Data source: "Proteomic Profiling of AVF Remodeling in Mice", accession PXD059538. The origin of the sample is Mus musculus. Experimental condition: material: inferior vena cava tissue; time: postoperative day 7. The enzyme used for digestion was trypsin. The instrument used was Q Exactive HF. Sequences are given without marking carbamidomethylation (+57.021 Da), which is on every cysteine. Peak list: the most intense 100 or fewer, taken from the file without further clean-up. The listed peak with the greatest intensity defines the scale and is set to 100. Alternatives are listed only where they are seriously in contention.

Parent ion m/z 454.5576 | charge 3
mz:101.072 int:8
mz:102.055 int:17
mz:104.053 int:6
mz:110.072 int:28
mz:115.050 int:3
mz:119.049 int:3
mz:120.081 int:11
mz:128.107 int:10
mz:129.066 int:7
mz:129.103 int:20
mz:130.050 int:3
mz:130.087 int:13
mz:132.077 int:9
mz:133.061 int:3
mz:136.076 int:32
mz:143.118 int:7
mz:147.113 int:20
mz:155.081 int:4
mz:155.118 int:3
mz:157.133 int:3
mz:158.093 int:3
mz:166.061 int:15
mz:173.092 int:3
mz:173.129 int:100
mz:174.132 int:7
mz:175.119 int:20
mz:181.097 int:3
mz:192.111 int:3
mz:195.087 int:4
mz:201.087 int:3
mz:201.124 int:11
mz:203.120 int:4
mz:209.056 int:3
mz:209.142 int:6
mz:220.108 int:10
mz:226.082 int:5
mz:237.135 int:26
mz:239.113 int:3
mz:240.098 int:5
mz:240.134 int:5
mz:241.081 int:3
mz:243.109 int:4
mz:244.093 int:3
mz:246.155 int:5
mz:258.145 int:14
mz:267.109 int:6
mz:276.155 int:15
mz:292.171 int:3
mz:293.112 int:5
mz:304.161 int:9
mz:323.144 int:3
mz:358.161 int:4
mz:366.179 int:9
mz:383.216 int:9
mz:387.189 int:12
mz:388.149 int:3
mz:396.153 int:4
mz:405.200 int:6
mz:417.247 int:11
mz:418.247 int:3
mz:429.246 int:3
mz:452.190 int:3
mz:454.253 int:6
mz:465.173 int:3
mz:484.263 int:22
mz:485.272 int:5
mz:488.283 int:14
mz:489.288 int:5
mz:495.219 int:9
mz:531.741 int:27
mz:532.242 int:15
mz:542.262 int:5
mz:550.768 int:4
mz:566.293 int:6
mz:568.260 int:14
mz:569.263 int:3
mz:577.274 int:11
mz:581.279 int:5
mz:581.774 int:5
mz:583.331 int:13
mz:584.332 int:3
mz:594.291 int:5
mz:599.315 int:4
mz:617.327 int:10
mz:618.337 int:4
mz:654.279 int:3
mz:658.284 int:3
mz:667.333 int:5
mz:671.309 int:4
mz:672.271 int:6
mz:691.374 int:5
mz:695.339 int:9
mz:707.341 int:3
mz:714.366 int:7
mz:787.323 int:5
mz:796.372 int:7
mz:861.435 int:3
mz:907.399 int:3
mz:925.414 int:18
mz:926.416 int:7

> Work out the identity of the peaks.
147.11	y1+ +K
276.16	y2+ +E
405.20	y3+ +E
568.26	y4+ +Y
667.33	y5+ +V
796.37	y6+ +E
925.41	y7+ +E
531.74	y8++ +H
581.28	y9++ +V
201.12	b2+ +SI
566.29	b5+ +VHE
695.34	b6+ +E
129.10	y1-H2O+
130.09	y1-NH3+
258.15	y2-H2O+
387.19	y3-H2O+
907.40	y7-H2O+
173.13	a2+
209.14	internal VH-CO
237.14	internal VH
239.11	internal HE-CO
267.11	internal HE
293.11	internal YE
358.16	internal EEV
366.18	internal VHE
396.15	internal HEE
495.22	internal VHEE
102.06	E immonium
110.07	H immonium
136.08	Y immonium
174.13	a2+ iso1
532.24	y8++ iso1
569.26	y4+ iso1
926.42	y7+ iso1

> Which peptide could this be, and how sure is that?
- SIVHEEVYEEK, probability 0.99